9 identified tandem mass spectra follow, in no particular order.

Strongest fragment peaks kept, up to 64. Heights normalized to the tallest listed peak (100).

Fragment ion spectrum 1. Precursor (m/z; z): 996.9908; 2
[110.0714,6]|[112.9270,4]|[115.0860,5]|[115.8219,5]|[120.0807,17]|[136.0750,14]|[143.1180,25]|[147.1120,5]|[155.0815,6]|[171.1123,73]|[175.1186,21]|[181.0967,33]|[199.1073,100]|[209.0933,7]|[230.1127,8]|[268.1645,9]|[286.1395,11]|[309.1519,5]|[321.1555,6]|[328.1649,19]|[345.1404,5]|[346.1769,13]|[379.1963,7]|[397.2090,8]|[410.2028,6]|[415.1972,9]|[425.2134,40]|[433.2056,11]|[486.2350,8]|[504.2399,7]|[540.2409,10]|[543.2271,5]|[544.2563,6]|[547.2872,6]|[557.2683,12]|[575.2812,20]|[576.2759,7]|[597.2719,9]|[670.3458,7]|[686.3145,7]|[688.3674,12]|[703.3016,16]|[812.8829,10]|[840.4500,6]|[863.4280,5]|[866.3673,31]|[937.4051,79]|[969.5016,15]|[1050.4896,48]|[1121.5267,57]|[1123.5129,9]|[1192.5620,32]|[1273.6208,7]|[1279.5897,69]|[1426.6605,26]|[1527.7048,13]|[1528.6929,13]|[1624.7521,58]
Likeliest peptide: GIPTPTFSAAIAYYDSYR, 99%
Molecular formula: C93H133N21O28; Precursor error: +2.1 ppm; Cleavages seen: 15 of 17
Annotated peaks:
- 175.12: y(1)
- 425.21: y(3)
- 540.24: y(4)
- 703.30: y(5)
- 866.37: y(6)
- 937.41: y(7)
- 1050.49: y(8)
- 1121.53: y(9)
- 1192.56: y(10)
- 1279.59: y(11)
- 1426.66: y(12)
- 1527.70: y(13)
- 1624.75: y(14)
- 812.88: y(14)++
- 171.11: b(2)
- 268.16: b(3)
- 321.16: y(2)-NH3
- 143.12: a(2)
- 181.10: int PT-H2O
- 199.11: int PT
- 230.11: int SAA
- 328.16: int PTF-H2O
- 346.18: int PTF
- 397.21: int PTPT
- 433.21: int PTFS
- 575.28: int PTFSAA
- 120.08: imm. F
- 136.08: imm. Y

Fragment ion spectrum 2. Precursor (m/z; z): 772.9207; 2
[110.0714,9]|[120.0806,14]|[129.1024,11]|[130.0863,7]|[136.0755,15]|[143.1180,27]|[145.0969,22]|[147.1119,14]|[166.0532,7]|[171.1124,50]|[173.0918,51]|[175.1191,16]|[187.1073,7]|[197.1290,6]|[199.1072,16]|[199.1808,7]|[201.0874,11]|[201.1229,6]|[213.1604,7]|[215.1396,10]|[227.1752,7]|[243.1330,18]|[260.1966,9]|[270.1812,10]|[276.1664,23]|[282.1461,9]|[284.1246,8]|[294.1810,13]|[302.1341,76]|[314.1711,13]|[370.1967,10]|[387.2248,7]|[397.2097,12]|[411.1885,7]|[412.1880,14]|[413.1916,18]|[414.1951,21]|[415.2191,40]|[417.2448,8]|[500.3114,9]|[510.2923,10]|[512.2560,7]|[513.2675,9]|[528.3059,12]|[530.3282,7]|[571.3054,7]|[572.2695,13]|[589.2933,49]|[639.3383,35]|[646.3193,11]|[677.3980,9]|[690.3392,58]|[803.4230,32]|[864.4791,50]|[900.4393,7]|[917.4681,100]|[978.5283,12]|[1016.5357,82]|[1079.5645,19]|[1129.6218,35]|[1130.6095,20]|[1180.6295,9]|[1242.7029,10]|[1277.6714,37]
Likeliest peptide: TAELLVNITPSETR as its M+1 isotope, 99%
Molecular formula: C66H114N18O24; Cleavages seen: 10 of 13
Annotated peaks:
- 175.12: y(1)
- 276.17: y(2)
- 589.29: y(5)
- 690.34: y(6)
- 803.42: y(7)
- 917.47: y(8)
- 1016.54: y(9)
- 1129.62: y(10)
- 1242.70: y(11)
- 173.09: b(2)
- 302.13: b(3)
- 415.22: b(4)
- 528.31: b(5)
- 572.27: y(5)-NH3
- 900.44: y(8)-NH3
- 284.12: b(3)-H2O
- 397.21: b(4)-H2O
- 510.29: b(5)-H2O
- 145.10: a(2)
- 387.22: a(4)
- 171.11: int TP-CO
- 197.13: int IT-H2O
- 199.11: int TP
- 199.18: int LL-CO
- 201.09: int AE
- 213.16: int LV
- 215.14: int IT
- 227.18: int LL
- 243.13: int EL
- 314.17: int AEL

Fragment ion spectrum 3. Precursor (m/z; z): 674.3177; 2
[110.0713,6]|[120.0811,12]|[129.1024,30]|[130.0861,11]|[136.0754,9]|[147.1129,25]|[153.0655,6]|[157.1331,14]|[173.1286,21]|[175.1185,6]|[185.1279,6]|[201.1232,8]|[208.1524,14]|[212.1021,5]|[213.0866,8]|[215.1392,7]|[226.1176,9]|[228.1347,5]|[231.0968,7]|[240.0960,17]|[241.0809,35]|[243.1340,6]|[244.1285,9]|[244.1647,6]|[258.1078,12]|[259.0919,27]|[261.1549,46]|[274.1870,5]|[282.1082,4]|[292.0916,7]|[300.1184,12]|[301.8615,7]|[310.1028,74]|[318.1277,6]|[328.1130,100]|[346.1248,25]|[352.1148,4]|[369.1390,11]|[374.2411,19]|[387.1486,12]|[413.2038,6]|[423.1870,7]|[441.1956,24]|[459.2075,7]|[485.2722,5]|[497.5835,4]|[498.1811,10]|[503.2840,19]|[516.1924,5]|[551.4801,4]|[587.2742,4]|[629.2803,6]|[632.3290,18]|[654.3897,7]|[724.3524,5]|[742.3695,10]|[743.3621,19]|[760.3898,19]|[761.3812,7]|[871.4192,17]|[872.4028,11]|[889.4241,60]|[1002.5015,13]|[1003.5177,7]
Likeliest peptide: [Formyl]-ETSIEQEELNK, 85%
Molecular formula: C55H90N14O25; Precursor error: +0.5 ppm; Cleavages seen: 9 of 10
Annotated peaks:
- 147.11: y(1)
- 261.15: y(2)
- 374.24: y(3)
- 503.28: y(4)
- 632.33: y(5)
- 760.39: y(6)
- 889.42: y(7)
- 1002.50: y(8)
- 259.09: b(2)
- 346.12: b(3)
- 459.21: b(4)
- 129.10: y(1)-H2O
- 130.09: y(1)-NH3
- 244.13: y(2)-NH3
- 485.27: y(4)-H2O
- 742.37: y(6)-H2O
- 743.36: y(6)-NH3
- 871.42: y(7)-H2O
- 872.40: y(7)-NH3
- 587.27: y(10)-NH3++
- 241.08: b(2)-H2O
- 328.11: b(3)-H2O
- 441.20: b(4)-H2O
- 231.10: a(2)
- 318.13: a(3)
- 173.13: int SI-CO
- 201.12: int SI
- 215.14: int IE-CO
- 228.13: int LN
- 240.10: int EQ-H2O
- 243.13: int IE
- 258.11: int EQ
- 369.14: int EQE-H2O
- 387.15: int EQE
- 516.19: int EQEE

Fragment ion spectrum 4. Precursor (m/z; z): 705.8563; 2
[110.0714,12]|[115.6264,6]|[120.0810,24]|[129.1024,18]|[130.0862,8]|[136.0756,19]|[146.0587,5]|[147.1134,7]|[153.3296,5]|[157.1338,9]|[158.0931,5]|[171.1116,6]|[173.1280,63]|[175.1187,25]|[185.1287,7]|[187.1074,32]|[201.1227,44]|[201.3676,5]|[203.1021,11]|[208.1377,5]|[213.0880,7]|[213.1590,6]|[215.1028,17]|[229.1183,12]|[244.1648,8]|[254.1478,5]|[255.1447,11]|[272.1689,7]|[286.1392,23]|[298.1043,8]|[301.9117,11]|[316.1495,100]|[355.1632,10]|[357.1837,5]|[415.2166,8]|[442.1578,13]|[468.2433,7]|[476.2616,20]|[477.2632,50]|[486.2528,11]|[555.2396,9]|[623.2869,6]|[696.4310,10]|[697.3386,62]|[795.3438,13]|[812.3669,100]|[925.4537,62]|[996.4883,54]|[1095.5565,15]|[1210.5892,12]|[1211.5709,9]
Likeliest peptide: SLDVAIN[Deamidated]GNGFFR, 98%
Molecular formula: C63H95N17O20; Precursor error: +2.9 ppm; Cleavages seen: 7 of 12
Annotated peaks:
- 175.12: y(1)
- 697.34: y(6)
- 812.37: y(7)
- 925.45: y(8)
- 996.49: y(9)
- 1095.56: y(10)
- 1210.59: y(11)
- 201.12: b(2)
- 316.15: b(3)
- 415.22: b(4)
- 486.25: b(5)
- 158.09: y(1)-NH3
- 623.29: y(5)-NH3
- 795.34: y(7)-NH3
- 468.24: b(5)-H2O
- 173.13: a(2)
- 157.13: int AI-CO
- 171.11: int VA
- 185.13: int AI
- 187.11: int DV-CO
- 215.10: int DV
- 229.12: int LD
- 286.14: int DVA
- 120.08: imm. F

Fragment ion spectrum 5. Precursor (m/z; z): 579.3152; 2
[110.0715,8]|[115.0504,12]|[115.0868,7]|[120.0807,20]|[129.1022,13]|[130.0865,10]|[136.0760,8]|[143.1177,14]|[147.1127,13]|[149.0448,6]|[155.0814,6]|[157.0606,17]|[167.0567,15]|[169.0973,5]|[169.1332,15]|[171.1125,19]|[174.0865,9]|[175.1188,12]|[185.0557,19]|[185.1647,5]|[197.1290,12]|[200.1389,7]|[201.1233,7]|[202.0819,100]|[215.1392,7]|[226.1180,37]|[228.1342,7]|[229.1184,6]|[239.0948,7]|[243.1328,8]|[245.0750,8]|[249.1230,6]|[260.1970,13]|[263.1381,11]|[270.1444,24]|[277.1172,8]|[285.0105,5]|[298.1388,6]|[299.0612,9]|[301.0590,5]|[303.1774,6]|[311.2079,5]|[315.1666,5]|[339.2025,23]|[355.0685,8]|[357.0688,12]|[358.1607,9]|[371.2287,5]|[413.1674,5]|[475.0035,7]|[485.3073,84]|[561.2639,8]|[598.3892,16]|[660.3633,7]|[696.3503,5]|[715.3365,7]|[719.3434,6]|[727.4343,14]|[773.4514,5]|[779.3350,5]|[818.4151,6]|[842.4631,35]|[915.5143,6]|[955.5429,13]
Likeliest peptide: SNIDELPQIK as its M+1 isotope, 99%
Molecular formula: C50H85N13O18; Cleavages seen: 7 of 9
Annotated peaks:
- 147.11: y(1)
- 260.20: y(2)
- 485.31: y(4)
- 598.39: y(5)
- 727.43: y(6)
- 842.46: y(7)
- 955.54: y(8)
- 202.08: b(2)
- 315.17: b(3)
- 129.10: y(1)-H2O
- 130.09: y(1)-NH3
- 371.23: y(3)-NH3
- 185.06: b(2)-NH3
- 298.14: b(3)-NH3
- 413.17: b(4)-NH3
- 174.09: a(2)
- 200.14: int NI-CO
- 201.12: int ID-CO
- 215.14: int EL-CO
- 226.12: int PQ
- 228.13: int NI
- 229.12: int ID
- 243.13: int EL
- 245.08: int DE
- 339.20: int LPQ
- 358.16: int IDE

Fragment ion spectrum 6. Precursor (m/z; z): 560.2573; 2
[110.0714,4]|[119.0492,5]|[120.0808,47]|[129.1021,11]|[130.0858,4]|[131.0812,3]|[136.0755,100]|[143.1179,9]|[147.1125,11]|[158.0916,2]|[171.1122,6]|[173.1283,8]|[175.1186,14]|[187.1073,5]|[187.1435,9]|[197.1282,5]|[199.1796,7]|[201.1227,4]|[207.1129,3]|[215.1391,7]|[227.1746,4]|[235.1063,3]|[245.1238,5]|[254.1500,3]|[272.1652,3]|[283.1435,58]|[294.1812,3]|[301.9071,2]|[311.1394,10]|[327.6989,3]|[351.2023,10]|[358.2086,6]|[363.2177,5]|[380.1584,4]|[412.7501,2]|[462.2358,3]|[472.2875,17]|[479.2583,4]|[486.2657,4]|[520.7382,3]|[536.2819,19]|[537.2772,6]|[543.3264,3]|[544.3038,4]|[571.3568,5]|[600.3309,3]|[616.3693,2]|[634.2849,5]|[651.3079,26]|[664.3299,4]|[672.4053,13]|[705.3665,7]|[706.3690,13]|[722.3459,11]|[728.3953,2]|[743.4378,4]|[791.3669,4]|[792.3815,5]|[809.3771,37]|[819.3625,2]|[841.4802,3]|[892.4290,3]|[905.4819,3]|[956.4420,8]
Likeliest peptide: YFSAN[Deamidated]GQGFK, 99%
Molecular formula: C52H70N12O16; Precursor error: -2.9 ppm; Cleavages seen: 9 of 9
Annotated peaks:
- 147.11: y(1)
- 294.18: y(2)
- 351.20: y(3)
- 479.26: y(4)
- 536.28: y(5)
- 651.31: y(6)
- 722.35: y(7)
- 809.38: y(8)
- 956.44: y(9)
- 311.14: b(2)
- 129.10: y(1)-H2O
- 130.09: y(1)-NH3
- 462.24: y(4)-NH3
- 634.28: y(6)-NH3
- 791.37: y(8)-H2O
- 380.16: b(3)-H2O
- 283.14: a(2)
- 207.11: int FS-CO
- 235.11: int FS
- 120.08: imm. F
- 136.08: imm. Y

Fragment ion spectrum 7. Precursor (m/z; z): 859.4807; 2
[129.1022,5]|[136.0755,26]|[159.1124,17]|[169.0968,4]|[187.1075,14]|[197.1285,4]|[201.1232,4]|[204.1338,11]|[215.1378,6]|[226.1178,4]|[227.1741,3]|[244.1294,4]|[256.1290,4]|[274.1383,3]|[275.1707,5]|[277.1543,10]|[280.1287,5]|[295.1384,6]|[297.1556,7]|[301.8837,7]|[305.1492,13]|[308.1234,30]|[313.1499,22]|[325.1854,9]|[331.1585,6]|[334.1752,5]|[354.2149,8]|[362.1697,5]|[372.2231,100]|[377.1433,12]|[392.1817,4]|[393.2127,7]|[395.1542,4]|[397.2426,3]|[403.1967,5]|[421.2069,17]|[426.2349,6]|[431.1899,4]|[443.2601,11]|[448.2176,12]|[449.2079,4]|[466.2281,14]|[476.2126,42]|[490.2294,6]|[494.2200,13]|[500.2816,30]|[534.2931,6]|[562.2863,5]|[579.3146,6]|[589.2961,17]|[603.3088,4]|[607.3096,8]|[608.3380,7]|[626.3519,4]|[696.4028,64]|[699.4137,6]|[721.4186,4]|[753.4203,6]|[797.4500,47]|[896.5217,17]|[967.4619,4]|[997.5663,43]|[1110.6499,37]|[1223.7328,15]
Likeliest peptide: SVSGYIITVTPVGAPAGK as its M+1 isotope, 99%
Molecular formula: C78H129N19O24; Cleavages seen: 14 of 17
Annotated peaks:
- 204.13: y(2)
- 275.17: y(3)
- 372.22: y(4)
- 443.26: y(5)
- 500.28: y(6)
- 696.40: y(8)
- 797.45: y(9)
- 896.52: y(10)
- 997.57: y(11)
- 1110.65: y(12)
- 1223.73: y(13)
- 187.11: b(2)
- 274.14: b(3)
- 331.16: b(4)
- 494.22: b(5)
- 607.31: b(6)
- 129.10: y(1)-H2O
- 354.21: y(4)-H2O
- 426.23: y(5)-NH3
- 169.10: b(2)-H2O
- 256.13: b(3)-H2O
- 313.15: b(4)-H2O
- 476.21: b(5)-H2O
- 589.30: b(6)-H2O
- 159.11: a(2)
- 466.23: a(5)
- 579.31: a(6)
- 197.13: int PV
- 201.12: int TV
- 215.14: int IT
- 226.12: int GAP
- 227.17: int II
- 244.13: int VSG
- 277.15: int YI
- 297.16: int GAPA
- 308.12: int SGY
- 325.19: int PVGA
- 334.18: int GYI
- 397.24: int VTPV
- 421.21: int SGYI
- 136.08: imm. Y

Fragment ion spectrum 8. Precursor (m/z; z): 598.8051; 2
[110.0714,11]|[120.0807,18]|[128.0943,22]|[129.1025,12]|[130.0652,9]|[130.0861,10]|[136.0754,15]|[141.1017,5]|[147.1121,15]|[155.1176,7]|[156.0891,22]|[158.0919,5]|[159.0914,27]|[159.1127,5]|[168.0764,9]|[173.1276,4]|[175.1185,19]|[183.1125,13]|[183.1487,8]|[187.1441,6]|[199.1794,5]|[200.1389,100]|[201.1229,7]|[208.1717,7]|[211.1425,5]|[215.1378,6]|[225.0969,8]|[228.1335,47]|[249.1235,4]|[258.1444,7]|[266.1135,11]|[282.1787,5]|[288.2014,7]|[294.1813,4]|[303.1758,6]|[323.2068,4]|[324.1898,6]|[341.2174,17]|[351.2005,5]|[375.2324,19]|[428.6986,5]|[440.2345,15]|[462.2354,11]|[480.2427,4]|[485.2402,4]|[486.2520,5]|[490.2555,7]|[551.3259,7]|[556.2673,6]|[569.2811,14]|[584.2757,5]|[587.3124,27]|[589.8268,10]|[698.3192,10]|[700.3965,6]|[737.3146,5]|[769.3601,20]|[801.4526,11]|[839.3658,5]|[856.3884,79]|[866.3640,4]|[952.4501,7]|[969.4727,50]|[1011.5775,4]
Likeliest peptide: NLLSAEEHQR, 99%
Molecular formula: C49H81N17O18; Precursor error: +0.9 ppm; Cleavages seen: 8 of 9
Annotated peaks:
- 175.12: y(1)
- 303.18: y(2)
- 440.23: y(3)
- 569.28: y(4)
- 698.32: y(5)
- 769.36: y(6)
- 856.39: y(7)
- 428.70: y(7)++
- 969.47: y(8)
- 485.24: y(8)++
- 228.13: b(2)
- 341.22: b(3)
- 158.09: y(1)-NH3
- 839.37: y(7)-NH3
- 952.45: y(8)-NH3
- 323.21: b(3)-H2O
- 324.19: b(3)-NH3
- 200.14: a(2)
- 173.13: int LS-CO
- 183.11: int LS-H2O
- 201.12: int LS
- 110.07: imm. H

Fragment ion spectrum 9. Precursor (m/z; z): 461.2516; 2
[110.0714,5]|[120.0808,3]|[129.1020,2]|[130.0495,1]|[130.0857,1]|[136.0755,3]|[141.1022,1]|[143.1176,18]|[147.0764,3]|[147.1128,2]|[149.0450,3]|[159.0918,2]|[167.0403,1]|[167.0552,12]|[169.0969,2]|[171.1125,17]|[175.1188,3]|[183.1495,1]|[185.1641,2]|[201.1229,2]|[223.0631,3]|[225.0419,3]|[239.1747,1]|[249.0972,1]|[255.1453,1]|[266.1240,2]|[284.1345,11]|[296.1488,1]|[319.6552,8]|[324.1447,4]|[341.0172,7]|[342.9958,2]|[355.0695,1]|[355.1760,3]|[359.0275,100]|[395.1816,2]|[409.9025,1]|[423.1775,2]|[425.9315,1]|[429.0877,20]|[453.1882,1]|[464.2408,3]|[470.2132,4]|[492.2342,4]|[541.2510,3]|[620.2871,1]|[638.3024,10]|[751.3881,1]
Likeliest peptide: AVLPAWHQ, 99%
Molecular formula: C44H64N12O10; Precursor error: +2.0 ppm; Cleavages seen: 6 of 7
Annotated peaks:
- 147.08: y(1)
- 284.13: y(2)
- 470.21: y(3)
- 541.25: y(4)
- 638.30: y(5)
- 319.66: y(5)++
- 751.39: y(6)
- 171.11: b(2)
- 130.05: y(1)-NH3
- 266.12: y(2)-H2O
- 453.19: y(3)-NH3
- 143.12: a(2)
- 355.18: int PAW
- 395.18: int AWH
- 492.23: int PAWH
- 110.07: imm. H
- 159.09: imm. W

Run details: The digestion used trypsin. Tandem mass spectra were obtained on Q Exactive by means of HCD fragmentation.